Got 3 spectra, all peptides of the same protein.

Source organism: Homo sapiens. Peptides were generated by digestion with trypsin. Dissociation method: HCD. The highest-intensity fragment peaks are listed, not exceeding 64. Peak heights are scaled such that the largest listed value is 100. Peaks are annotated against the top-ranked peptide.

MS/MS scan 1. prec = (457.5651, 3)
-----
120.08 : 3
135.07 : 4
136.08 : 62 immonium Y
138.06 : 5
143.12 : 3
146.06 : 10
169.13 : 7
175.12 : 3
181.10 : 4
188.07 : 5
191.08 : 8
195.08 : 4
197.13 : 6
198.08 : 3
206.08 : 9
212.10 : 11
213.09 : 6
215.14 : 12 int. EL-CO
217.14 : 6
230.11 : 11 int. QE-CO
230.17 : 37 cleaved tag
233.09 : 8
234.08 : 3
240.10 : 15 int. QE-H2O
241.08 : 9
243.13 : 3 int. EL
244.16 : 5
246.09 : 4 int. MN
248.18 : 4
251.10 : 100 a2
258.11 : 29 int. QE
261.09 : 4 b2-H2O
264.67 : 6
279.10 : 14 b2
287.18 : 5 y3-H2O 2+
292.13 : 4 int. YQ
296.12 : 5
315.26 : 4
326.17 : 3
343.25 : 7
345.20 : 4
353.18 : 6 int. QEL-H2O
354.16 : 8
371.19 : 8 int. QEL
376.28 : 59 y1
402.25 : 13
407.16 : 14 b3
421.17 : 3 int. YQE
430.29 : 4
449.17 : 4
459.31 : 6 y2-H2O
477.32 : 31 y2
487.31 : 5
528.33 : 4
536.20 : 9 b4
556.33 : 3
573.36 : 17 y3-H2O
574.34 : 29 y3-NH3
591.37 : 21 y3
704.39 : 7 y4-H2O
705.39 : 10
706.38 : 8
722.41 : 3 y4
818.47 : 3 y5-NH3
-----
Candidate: DYQELMNTK[+229.1629] - near certain

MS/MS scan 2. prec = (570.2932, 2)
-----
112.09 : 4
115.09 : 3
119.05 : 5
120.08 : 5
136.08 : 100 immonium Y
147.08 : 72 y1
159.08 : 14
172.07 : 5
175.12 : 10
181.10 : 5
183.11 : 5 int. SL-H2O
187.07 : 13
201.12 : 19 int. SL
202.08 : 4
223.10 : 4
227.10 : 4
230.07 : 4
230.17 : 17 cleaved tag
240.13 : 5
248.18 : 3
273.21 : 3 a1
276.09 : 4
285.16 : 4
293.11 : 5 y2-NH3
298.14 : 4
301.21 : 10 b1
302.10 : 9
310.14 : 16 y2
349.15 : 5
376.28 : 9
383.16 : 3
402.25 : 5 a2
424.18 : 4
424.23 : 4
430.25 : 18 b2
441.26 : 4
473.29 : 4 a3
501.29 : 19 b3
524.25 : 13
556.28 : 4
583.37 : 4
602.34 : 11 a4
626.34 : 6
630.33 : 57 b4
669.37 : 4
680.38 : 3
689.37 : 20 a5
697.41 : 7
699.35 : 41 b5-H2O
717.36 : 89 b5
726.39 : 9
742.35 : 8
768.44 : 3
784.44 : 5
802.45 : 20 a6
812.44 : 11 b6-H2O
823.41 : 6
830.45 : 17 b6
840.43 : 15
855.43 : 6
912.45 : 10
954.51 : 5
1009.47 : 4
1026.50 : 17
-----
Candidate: [+229.1629]-AEAESLYQ - near certain

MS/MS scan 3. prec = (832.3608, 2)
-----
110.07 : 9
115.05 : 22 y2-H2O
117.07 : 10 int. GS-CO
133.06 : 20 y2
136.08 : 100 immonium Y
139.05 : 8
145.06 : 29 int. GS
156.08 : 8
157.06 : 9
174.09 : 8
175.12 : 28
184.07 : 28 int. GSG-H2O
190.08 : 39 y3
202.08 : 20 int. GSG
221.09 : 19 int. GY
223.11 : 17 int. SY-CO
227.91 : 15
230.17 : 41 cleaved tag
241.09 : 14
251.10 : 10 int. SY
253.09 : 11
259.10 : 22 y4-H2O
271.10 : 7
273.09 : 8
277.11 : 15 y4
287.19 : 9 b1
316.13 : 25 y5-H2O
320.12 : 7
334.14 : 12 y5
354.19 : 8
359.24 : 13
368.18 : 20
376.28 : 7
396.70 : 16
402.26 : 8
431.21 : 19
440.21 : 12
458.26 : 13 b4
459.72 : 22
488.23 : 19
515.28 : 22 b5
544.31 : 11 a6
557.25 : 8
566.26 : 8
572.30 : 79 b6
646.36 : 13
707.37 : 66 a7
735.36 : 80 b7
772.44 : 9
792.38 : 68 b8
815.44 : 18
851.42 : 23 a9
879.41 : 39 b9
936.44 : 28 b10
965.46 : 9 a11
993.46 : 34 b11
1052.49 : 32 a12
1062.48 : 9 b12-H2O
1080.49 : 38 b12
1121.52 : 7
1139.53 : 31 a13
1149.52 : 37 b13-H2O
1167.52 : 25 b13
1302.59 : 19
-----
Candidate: [+229.1629]-GGGGGGYGSGGSSYGSGGG - near certain

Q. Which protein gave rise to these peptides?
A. Keratin, type II cytoskeletal 1 (KRT1, P04264).

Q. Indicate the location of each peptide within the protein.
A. AEAESLYQ (367-374), DYQELMNTK (464-472), GGGGGGYGSGGSSYGSGGG (519-537).

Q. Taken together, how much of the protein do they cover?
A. 36/644 residues (6%).